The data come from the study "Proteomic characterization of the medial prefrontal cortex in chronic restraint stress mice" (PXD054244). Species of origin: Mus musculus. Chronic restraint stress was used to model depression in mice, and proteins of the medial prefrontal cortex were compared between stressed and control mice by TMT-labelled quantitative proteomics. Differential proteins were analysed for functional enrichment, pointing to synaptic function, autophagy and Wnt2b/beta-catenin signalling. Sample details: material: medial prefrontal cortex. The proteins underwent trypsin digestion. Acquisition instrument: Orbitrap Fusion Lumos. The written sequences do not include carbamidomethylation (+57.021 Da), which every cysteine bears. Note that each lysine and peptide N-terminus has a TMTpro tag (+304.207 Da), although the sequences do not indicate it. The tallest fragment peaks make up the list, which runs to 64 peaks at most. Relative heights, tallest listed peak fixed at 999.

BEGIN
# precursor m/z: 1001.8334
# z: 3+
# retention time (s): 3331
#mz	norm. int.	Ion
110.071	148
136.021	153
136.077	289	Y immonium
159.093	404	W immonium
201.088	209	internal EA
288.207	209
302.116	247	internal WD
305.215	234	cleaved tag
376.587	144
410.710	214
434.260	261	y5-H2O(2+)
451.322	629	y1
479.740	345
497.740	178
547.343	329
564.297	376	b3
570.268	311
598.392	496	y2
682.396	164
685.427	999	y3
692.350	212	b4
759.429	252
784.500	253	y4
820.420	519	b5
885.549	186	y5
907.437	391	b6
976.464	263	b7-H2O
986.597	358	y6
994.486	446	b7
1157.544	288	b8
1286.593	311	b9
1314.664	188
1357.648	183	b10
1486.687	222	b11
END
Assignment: GSDQQSSYEAEWDMVTTVSFK
Conf.: 90%
PTMs: only the fixed ones
Formula: C119[13C]14H201N27[15N]4O45S
Mass error: +10.6 ppm
Protein: TBC1 domain family member 15 (Tbc1d15, Q9CXF4)
Measured neutral mass: 3002.478 Da
Stretches of unproven order: G1-D3, W12-V15